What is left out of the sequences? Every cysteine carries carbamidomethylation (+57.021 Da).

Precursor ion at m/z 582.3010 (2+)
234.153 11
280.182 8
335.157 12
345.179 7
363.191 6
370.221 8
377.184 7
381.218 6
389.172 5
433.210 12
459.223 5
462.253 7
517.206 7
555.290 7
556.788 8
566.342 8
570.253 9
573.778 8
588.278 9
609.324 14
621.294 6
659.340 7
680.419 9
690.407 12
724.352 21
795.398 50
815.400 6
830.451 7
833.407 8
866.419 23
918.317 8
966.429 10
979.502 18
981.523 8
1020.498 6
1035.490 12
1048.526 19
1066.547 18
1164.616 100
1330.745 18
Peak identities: 345.18 is y3-18, 363.19 is y3, 433.21 is int. ADFV, 462.25 is y4, 573.78 is p-17^2, 609.32 is y5, 724.35 is y6, 795.40 is y7, 866.42 is y8, 979.50 is y9, 1048.53 is y10-18, 1066.55 is y10
Suggested sequence: PSLAADFVESK
Conf.: secure
Formula: C52H82N12O18
Monoisotopic mass: 1162.5870 Da
Mass error: +0.4 ppm
Explained intensity: 38%
Bond coverage: 8 of 10
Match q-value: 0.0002
Peptide ends: one end was not made by the enzyme

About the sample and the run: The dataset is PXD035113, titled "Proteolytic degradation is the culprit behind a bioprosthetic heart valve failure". The sample was obtained from Homo sapiens. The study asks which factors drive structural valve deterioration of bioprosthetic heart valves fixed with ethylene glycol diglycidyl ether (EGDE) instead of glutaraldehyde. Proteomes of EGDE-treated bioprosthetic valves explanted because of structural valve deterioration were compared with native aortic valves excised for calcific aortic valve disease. Digest: trypsin. The instrument was maXis.